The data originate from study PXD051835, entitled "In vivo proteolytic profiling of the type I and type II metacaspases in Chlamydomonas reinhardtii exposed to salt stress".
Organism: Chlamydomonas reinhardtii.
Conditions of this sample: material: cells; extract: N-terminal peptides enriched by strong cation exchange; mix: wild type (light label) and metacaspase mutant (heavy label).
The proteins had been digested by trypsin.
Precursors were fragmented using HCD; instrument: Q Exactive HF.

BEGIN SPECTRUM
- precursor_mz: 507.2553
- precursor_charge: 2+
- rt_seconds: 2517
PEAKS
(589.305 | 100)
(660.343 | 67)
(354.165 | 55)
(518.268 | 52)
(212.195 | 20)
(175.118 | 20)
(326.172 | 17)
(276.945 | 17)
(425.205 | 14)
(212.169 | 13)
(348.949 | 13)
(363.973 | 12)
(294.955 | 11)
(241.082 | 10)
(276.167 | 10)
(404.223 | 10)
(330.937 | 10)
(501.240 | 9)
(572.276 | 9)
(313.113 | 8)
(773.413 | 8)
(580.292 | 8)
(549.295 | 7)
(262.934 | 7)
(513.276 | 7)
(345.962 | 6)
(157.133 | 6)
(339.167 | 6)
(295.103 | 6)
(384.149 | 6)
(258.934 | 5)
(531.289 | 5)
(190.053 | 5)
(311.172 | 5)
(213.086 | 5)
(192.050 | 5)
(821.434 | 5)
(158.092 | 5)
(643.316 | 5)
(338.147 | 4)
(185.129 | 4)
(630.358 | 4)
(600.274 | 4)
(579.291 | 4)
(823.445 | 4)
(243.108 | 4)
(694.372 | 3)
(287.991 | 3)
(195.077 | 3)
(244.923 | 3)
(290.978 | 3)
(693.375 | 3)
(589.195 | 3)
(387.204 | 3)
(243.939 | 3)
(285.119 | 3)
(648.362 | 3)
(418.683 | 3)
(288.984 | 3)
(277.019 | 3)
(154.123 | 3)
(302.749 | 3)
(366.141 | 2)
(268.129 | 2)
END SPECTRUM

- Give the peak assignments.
  - internal LA-CO, 157.133
- y1-NH3, 158.092
- y1, 175.118
- internal LA, 185.129
- a2, 213.086
- b2, 241.082
- internal NQ, 243.108
- y2, 276.167
- a3, 326.172
- b3, 354.165
- y3-NH3, 387.204
- y3, 404.223
- b4, 425.205
- y4-NH3, 501.240
- y4, 518.268
- y5-NH3, 572.276
- y5, 589.305
- y6-NH3, 643.316
- y6, 660.343

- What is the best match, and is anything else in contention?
  (-17.03)-QELAANQTR
Confidence: near certain, 99%

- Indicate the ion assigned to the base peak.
  m/z 589.305 is assigned as y5, that is, the last 5 residues (ANQTR), charge 1+.

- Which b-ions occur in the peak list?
  b2, b3 and b4.

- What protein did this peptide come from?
  Uncharacterized protein (CHLRE_17g723200v5, A0A2K3CQF5), residues 227 to 235.